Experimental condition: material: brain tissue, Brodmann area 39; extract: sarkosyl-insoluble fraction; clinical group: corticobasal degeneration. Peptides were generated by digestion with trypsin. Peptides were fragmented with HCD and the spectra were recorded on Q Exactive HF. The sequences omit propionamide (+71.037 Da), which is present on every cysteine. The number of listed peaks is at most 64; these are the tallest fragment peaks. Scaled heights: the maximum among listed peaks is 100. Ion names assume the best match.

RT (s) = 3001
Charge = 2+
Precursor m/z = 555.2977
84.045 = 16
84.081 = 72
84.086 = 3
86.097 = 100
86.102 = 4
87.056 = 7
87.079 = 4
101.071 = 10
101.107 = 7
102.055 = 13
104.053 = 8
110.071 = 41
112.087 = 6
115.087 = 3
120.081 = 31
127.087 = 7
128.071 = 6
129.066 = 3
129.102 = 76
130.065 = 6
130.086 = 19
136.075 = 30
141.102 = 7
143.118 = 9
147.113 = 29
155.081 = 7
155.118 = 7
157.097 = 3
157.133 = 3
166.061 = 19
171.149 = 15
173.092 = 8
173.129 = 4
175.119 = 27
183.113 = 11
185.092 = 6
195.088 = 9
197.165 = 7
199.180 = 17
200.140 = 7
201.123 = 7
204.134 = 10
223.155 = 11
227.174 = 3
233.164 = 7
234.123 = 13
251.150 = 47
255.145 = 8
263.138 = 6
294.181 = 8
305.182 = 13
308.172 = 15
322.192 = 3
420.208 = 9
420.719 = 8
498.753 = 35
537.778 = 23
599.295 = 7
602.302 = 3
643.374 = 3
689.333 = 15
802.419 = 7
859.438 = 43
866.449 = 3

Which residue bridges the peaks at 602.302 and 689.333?
Gap: 87.031 | Match: serine (S) | Residue mass: 87.032

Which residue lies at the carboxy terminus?
Arginine (R).

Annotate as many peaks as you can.
imm. L/I = 86.097; imm. H = 110.071; imm. R-NH3 = 112.087; y1 = 175.119; a2 = 223.155; b2 = 251.150; y2-NH3 = 255.145; b3 = 308.172; y9^2 = 498.753; y5 = 602.302; y6 = 689.333; y7 = 802.419; y8 = 859.438

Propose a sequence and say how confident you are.
LHGISGWSPR
Certainty: 99%

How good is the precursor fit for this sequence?
The mass error is +2.8 ppm, as the calculated m/z is 555.2962.

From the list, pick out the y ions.
y1, y5, y6, y7, y8 and y9.